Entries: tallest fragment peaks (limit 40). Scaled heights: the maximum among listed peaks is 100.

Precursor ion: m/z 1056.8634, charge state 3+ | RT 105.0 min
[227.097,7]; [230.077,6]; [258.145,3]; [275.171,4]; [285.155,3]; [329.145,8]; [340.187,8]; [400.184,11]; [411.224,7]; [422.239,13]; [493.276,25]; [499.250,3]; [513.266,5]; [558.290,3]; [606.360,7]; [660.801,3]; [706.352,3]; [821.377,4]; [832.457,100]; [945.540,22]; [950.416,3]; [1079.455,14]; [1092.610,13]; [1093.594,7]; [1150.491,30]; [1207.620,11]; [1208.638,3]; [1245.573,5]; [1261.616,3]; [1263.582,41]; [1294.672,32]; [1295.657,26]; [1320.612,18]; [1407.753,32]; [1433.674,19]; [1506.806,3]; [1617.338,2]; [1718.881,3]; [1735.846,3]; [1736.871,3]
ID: KYQNTADEEALGINDVLSDFLPEIAFQK [0.99]
Calculated monoisotopic mass: 3167.5663 Da
Precursor error: +0.7 ppm
Explained intensity: 88%
Cleavages seen: 19 of 27
Protein's organism: Sordaria macrospora
Precursor neutral mass: 3167.568 Da
Interpreted peaks:
[227.097,7] <?>; [230.077,6] <int(ND)>; [258.145,3] <y2-NH3>; [275.171,4] <y2>; [285.155,3] <int(GIN)>; [329.145,8] <int(NDV)>; [340.187,8] <int(LPE)>; [400.184,11] <int(GIND)>; [411.224,7] <int(PEIA)>; [422.239,13] <y3>; [493.276,25] <y4>; [499.250,3] <?>; [513.266,5] <?>; [558.290,3] <int(PEIAF)>; [606.360,7] <y5>; [660.801,3] <b12^2>; [706.352,3] <b6>; [821.377,4] <b7>; [832.457,100] <y7>; [945.540,22] <y8>; [950.416,3] <b8>; [1079.455,14] <b9>; [1092.610,13] <y9>; [1093.594,7] <?>; [1150.491,30] <b10>; [1207.620,11] <y10>; [1208.638,3] <?>; [1245.573,5] <b11-H2O>; [1261.616,3] <?>; [1263.582,41] <b11>; [1294.672,32] <y11>; [1295.657,26] <?>; [1320.612,18] <b12>; [1407.753,32] <y12>; [1433.674,19] <b13>; [1506.806,3] <y13>; [1617.338,2] <?>; [1718.881,3] <y15-NH3>; [1735.846,3] <?>; [1736.871,3] <?>

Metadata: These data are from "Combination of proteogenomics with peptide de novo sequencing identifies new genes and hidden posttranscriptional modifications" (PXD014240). Sample origin: Sordaria macrospora. Recorded for this sample: strain: R19027 (wild type); genotype: wild type; genome: PRJNA391581; material: mycelium; time: 7 days; medium: BMM liquid medium; method: trypsin digestion, pH 8. Digested with trypsin.